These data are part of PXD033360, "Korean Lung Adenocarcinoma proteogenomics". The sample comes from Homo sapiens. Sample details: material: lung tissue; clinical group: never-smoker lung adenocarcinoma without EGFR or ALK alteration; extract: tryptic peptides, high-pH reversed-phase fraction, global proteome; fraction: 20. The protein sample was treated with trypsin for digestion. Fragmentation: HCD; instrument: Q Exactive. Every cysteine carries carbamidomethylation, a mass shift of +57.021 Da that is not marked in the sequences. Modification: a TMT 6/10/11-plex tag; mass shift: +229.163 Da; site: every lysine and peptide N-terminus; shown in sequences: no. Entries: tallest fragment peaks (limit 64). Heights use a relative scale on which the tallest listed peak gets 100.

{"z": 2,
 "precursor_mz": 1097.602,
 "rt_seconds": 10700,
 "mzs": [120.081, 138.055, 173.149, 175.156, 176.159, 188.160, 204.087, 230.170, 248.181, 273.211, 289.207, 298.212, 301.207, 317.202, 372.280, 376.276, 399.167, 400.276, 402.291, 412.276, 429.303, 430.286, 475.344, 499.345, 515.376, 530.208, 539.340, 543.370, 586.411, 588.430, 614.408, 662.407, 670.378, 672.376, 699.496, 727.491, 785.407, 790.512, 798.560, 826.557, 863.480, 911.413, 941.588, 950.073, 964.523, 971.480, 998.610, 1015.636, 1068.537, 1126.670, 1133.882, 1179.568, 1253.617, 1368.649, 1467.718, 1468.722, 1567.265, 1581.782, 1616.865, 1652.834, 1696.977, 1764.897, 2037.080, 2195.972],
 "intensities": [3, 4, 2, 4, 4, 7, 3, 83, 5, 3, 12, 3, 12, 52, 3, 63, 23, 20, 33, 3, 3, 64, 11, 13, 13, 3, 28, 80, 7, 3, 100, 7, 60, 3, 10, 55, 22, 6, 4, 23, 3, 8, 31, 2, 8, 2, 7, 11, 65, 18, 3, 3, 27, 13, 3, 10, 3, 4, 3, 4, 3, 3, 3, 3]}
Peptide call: SILALVDGQPWDMYK
Chance of being right: 0.99
Mods: only the fixed ones
Formula: C96[13C]8H162N20[15N]2O27S
Calculated mass: 2193.1910 Da
Explained intensity: 83%
Bonds covered: 14 of 14
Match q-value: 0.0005
Source protein: Large ribosomal subunit protein mL39 (MRPL39, Q9NYK5)
Protein's organism: Homo sapiens
Residues whose order the peaks leave open: none
Fragment ions: tag ion at 230.170; a(1) at 289.207; ILA internal at 298.212; b(1) at 317.202; y(1) at 376.276; PWD internal at 399.167; a(2) at 402.291; b(2)-H2O at 412.276; b(2) at 430.286; a(3) at 515.376; PWDM internal at 530.208; y(2) at 539.340; b(3) at 543.370; a(4) at 586.411; b(4) at 614.408; y(3) at 670.378; a(5) at 699.496; b(5) at 727.491; y(4) at 785.407; a(6) at 798.560; b(6) at 826.557; b(7) at 941.588; y(5) at 971.480; b(8) at 998.610; y(6) at 1068.537; b(9) at 1126.670; y(7)-NH3 at 1179.568; y(8) at 1253.617; y(9) at 1368.649; y(10) at 1467.718